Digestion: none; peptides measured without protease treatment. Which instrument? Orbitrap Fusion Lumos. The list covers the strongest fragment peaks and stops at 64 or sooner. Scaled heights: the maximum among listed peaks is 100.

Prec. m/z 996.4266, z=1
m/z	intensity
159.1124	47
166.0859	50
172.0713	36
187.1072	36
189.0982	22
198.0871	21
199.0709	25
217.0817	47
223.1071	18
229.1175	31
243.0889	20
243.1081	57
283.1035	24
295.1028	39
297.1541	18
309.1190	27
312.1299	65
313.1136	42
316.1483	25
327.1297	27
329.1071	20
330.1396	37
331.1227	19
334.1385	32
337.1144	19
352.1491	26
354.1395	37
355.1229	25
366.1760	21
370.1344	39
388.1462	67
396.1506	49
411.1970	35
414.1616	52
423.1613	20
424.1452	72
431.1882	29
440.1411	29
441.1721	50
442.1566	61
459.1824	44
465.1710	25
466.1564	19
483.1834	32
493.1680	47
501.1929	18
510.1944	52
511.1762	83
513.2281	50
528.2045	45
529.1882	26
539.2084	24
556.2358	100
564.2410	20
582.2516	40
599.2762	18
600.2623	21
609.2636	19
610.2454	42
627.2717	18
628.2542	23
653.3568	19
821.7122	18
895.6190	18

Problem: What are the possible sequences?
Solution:
* SENGASVEGF, probability 99%

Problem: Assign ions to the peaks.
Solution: b4 388.1462, b5-NH3 442.1566, int(NGA) 243.1081, b5-H2O 441.1721, y1 166.0859, b2 217.0817, b6-H2O 528.2045, b5 459.1824, int(NGAS) 330.1396, y3-H2O 334.1385, a5 431.1882, b6-NH3 529.1882, y3 352.1491, int(SVE) 316.1483, b7-NH3 628.2542, b3 331.1227, y2 223.1071, b7-H2O 627.2717

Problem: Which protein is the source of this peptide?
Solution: Actin-histidine N-methyltransferase (SETD3, Q86TU7), residues 87 to 96.

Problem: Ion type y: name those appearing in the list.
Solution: y1, y2 and y3.